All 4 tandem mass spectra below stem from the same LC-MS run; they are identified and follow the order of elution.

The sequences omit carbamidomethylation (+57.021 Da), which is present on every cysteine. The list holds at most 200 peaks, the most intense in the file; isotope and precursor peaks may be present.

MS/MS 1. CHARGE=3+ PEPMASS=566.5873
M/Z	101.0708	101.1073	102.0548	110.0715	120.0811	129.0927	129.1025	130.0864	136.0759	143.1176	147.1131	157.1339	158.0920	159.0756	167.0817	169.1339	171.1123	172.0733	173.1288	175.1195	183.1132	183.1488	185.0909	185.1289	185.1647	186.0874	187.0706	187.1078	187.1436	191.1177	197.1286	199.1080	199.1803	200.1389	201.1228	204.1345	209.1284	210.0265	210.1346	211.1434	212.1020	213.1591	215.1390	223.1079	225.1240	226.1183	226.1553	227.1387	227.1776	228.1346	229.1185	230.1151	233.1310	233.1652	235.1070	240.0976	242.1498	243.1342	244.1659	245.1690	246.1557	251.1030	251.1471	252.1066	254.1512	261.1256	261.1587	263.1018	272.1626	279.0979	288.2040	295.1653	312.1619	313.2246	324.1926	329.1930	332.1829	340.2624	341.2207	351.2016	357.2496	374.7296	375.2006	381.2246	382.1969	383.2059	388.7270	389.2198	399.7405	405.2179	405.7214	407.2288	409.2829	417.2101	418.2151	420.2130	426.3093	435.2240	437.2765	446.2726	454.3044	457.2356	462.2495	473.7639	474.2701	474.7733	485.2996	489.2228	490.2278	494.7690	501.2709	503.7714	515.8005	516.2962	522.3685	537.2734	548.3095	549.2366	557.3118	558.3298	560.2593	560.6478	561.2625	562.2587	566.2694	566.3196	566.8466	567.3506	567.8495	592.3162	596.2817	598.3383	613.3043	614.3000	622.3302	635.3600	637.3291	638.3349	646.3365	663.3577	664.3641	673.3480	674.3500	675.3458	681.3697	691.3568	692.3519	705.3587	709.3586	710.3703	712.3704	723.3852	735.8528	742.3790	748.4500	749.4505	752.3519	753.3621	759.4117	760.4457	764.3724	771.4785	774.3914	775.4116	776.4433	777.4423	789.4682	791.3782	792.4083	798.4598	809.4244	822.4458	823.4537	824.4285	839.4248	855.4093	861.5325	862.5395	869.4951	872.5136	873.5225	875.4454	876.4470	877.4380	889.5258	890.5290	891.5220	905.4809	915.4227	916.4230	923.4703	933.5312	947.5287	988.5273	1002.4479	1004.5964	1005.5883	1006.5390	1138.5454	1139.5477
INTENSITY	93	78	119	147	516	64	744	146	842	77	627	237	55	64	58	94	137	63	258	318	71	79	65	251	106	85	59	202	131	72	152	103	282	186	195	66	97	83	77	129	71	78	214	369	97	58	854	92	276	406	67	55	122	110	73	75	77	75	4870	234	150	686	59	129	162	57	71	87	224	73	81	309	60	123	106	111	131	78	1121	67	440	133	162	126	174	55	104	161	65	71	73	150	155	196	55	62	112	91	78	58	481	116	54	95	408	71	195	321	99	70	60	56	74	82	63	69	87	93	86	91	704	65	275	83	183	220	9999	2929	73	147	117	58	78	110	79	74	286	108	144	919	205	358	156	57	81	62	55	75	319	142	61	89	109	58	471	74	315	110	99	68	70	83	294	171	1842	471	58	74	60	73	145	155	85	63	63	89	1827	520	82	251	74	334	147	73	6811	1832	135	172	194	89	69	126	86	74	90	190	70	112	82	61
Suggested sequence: TVM[Oxidation]SNFSYDYVEAR
Estimated probability: 0.90
Alternatives: none close
Share of listed intensity explained: 7%
Precursor neutral mass: 1696.740 Da
Assigned peaks: [(175.12, "y1"), (246.16, "y2"), (375.20, "y3"), (474.27, "y4"), (637.33, "y5"), (752.35, "y6"), (915.42, "y7"), (1002.45, "y8"), (201.12, "b2"), (549.24, "b5"), (158.09, "y1-NH3"), (457.24, "y4-NH3"), (183.11, "b2-H2O"), (173.13, "a2"), (102.05, "Imm-E"), (120.08, "Imm-F"), (136.08, "Imm-Y"), (638.33, "y5 iso1"), (753.36, "y6 iso1"), (916.42, "y7 iso1")]
Further peaks fit a co-eluting peptide: VTSHNGLLTTLACGPR, charge 3, m/z 566.30; its peaks: y3 329.19, y4 489.22, y5 560.26, b6 596.28, y6 673.35, b7 709.36, y7 774.39, b8 822.45, y8 875.45, y9 988.53

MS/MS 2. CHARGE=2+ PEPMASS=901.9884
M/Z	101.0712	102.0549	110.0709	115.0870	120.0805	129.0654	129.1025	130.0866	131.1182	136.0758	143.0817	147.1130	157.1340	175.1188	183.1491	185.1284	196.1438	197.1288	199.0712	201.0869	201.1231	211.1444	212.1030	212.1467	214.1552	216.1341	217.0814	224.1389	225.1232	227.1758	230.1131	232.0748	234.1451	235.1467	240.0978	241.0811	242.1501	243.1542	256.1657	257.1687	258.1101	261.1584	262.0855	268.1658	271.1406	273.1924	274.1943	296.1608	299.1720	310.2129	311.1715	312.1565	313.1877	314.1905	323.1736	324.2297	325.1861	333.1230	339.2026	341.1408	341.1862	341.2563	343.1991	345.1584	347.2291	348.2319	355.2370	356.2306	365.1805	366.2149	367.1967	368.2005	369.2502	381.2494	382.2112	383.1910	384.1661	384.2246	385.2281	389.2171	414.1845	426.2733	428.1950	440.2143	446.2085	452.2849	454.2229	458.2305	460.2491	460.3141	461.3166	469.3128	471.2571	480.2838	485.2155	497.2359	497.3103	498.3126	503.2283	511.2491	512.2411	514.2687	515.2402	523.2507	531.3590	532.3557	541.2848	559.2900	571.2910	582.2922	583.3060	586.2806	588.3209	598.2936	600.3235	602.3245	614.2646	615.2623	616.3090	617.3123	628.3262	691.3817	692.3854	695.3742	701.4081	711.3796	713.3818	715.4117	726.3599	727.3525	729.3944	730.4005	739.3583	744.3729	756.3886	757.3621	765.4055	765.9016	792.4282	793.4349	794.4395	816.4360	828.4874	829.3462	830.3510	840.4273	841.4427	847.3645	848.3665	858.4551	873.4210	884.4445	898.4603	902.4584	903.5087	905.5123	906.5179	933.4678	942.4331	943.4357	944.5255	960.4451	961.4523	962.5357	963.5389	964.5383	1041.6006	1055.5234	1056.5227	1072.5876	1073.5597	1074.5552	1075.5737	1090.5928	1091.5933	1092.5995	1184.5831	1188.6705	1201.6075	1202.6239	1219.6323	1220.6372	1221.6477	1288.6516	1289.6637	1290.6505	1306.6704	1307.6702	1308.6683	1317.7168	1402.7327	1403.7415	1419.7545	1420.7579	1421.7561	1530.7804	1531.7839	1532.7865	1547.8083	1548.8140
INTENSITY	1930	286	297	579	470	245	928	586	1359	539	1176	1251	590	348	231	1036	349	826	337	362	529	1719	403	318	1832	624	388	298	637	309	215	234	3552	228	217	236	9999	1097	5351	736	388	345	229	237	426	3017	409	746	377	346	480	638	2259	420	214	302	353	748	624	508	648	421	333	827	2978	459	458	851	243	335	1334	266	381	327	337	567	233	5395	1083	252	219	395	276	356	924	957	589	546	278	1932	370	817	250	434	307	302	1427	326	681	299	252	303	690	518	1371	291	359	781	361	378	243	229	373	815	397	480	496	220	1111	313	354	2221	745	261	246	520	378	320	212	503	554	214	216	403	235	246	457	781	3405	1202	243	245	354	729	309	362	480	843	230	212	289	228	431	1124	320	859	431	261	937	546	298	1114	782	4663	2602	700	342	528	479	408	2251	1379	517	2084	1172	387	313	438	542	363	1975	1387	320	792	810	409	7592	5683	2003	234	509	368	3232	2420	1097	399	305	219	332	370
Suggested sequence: AALQISEQGLTCALLSK
Estimated probability: 0.99
Alternatives: none close
Share of listed intensity explained: 69%
Precursor neutral mass: 1801.962 Da
Assigned peaks: [(147.11, "y1"), (234.15, "y2"), (347.23, "y3"), (460.31, "y4"), (691.38, "y6"), (792.43, "y7"), (905.51, "y8"), (962.54, "y9"), (1090.59, "y10"), (1219.63, "y11"), (1306.67, "y12"), (1419.75, "y13"), (1547.81, "y14"), (143.08, "b2"), (256.17, "b3"), (384.22, "b4"), (497.31, "b5"), (713.38, "b7"), (841.44, "b8"), (898.46, "b9"), (129.10, "y1-H2O"), (130.09, "y1-NH3"), (216.13, "y2-H2O"), (944.53, "y9-H2O"), (1072.59, "y10-H2O"), (1073.56, "y10-NH3"), (1288.65, "y12-H2O"), (1402.73, "y13-NH3"), (1530.78, "y14-NH3"), (765.41, "y14-H2O^2"), (765.90, "y14-NH3^2"), (366.21, "b4-H2O"), (367.20, "b4-NH3"), (480.28, "b5-NH3"), (695.37, "b7-H2O"), (115.09, "a2"), (356.23, "a4"), (469.31, "a5"), (157.13, "internal-AL-CO"), (185.13, "internal-AL"), (199.07, "internal-SE-H2O"), (201.12, "internal-IS"), (214.16, "internal-LQ-CO"), (217.08, "internal-SE"), (227.18, "internal-LL"), (230.11, "internal-EQ-CO"), (232.07, "internal-CA"), (240.10, "internal-EQ-H2O"), (242.15, "internal-LQ"), (258.11, "internal-EQ"), (262.09, "internal-TC"), (299.17, "internal-QGL"), (313.19, "internal-ALQ"), (333.12, "internal-TCA"), (345.16, "internal-CAL"), (355.24, "internal-LQI"), (426.27, "internal-ALQI"), (446.21, "internal-LTCA"), (101.07, "Imm-Q"), (102.05, "Imm-E"), (235.15, "y2 iso1"), (243.15, "internal-LQ iso1"), (257.17, "b3 iso1"), (314.19, "internal-ALQ iso1"), (348.23, "y3 iso1"), (368.20, "b4-NH3 iso1"), (385.23, "b4 iso1"), (461.32, "y4 iso1"), (498.31, "b5 iso1"), (692.39, "y6 iso1"), (793.43, "y7 iso1"), (794.44, "y7 iso2"), (906.52, "y8 iso1"), (963.54, "y9 iso1"), (964.54, "y9 iso2"), (1074.56, "y10-NH3 iso1"), (1091.59, "y10 iso1"), (1092.60, "y10 iso2"), (1220.64, "y11 iso1"), (1221.65, "y11 iso2"), (1289.66, "y12-H2O iso1"), (1307.67, "y12 iso1"), (1308.67, "y12 iso2"), (1403.74, "y13-NH3 iso1"), (1420.76, "y13 iso1"), (1421.76, "y13 iso2"), (1531.78, "y14-NH3 iso1"), (1532.79, "y14-NH3 iso2"), (1548.81, "y14 iso1")]

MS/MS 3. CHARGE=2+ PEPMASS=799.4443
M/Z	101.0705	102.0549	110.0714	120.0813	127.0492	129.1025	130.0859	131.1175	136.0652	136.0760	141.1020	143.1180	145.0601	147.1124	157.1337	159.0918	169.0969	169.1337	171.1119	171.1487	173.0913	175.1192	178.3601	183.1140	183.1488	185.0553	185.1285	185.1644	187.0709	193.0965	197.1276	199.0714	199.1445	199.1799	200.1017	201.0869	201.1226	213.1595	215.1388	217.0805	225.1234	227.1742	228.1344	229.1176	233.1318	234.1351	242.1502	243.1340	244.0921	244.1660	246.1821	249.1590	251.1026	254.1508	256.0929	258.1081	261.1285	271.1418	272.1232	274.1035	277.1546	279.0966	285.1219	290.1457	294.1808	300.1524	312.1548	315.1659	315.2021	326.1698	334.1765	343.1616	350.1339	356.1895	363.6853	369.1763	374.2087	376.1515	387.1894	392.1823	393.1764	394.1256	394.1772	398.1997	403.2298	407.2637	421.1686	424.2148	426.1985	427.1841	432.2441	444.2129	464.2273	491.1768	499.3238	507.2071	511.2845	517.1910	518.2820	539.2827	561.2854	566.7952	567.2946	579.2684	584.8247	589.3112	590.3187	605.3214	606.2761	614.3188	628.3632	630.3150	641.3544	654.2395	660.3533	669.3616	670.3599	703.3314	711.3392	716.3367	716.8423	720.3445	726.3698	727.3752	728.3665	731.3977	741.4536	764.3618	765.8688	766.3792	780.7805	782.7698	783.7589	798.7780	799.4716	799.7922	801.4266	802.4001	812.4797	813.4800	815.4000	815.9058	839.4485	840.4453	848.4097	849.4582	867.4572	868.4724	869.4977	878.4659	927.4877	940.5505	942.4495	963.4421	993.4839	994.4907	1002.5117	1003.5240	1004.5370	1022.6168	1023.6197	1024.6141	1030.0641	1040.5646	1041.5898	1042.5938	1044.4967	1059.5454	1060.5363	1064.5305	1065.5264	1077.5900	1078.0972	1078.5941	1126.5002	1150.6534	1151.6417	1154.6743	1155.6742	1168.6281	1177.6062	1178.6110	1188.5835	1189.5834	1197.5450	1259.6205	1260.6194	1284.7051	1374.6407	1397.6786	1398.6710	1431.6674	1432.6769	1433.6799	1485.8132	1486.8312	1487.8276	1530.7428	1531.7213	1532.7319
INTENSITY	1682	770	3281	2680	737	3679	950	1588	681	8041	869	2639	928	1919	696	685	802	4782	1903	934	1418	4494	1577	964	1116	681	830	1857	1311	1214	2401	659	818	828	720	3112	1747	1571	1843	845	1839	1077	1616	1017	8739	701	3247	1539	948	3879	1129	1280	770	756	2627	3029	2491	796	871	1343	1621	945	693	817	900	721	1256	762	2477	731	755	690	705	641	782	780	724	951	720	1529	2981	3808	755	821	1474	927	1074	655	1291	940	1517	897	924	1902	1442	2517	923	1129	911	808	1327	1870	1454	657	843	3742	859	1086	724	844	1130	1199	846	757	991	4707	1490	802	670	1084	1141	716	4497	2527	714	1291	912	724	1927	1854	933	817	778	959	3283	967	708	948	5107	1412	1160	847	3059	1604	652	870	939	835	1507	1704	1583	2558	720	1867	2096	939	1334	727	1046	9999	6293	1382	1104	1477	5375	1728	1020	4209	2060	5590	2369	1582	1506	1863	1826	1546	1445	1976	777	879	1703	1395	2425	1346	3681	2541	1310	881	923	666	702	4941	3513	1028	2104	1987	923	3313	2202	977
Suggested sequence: GLGSELTAQLEALAPK
Estimated probability: 0.90
Alternatives: none close
Share of listed intensity explained: 13%
Precursor neutral mass: 1596.874 Da
Assigned peaks: [(147.11, "y1"), (244.17, "y2"), (315.20, "y3"), (499.32, "y5"), (628.36, "y6"), (741.45, "y7"), (869.50, "y8"), (940.55, "y9"), (1041.59, "y10"), (1154.67, "y11"), (171.11, "b2"), (228.13, "b3"), (315.17, "b4"), (444.21, "b5"), (129.10, "y1-H2O"), (130.09, "y1-NH3"), (426.20, "b5-H2O"), (539.28, "b6-H2O"), (143.12, "a2"), (101.07, "Imm-Q"), (102.05, "Imm-E"), (1042.59, "y10 iso1"), (1155.67, "y11 iso1")]
Further peaks fit a co-eluting peptide: AEGYIADFAVEGEVK, charge 2, m/z 799.39; its peaks: b2 201.09, y2 246.18, b3 258.11, b4 421.17, y4 432.24, y5 561.29, y6 660.35, y9 993.48, y11 1177.61

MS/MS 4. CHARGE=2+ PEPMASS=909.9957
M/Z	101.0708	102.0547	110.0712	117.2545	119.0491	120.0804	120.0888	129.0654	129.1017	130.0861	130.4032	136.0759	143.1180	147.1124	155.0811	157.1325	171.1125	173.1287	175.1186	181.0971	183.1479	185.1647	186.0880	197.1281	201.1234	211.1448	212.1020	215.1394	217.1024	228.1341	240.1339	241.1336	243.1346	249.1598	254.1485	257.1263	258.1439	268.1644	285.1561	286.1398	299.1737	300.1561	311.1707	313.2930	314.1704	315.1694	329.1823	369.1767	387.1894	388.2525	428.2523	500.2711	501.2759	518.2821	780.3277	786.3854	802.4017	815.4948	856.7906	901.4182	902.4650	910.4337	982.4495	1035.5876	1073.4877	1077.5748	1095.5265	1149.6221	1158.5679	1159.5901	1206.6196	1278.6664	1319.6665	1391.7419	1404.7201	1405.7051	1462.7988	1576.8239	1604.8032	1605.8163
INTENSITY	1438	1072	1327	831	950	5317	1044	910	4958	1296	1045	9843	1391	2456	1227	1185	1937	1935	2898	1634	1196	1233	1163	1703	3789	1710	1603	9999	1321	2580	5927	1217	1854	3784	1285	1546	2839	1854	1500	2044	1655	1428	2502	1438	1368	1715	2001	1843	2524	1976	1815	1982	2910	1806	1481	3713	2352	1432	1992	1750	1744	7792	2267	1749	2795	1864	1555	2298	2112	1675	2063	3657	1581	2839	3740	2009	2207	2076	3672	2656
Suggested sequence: IGDTIIEFDLALLEEK
Estimated probability: 0.90
Alternatives: none close
Share of listed intensity explained: 20%
Precursor neutral mass: 1817.977 Da
Assigned peaks: [(147.11, "y1"), (518.28, "y4"), (815.49, "y7"), (1077.57, "y9"), (1206.62, "y10"), (171.11, "b2"), (286.14, "b3"), (387.19, "b4"), (500.27, "b5"), (129.10, "y1-H2O"), (130.09, "y1-NH3"), (369.18, "b4-H2O"), (143.12, "a2"), (258.14, "a3"), (102.05, "Imm-E"), (120.08, "Imm-F")]

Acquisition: Sample: Vibrio cholerae O1 biovar El Tor str. N16961. Cells lysed by French Press, membranes pelleted by ultracentrifugation, SDS-PAGE gel cut into 10 bands, in-gel trypsin digestion, nanoLC-MS/MS on Orbitrap Fusion Lumos, data-dependent acquisition. The sample: strain: N16961; material: membrane fraction; fraction: gel band 10. Peptides were generated by digestion with trypsin. Measured on Orbitrap Fusion Lumos.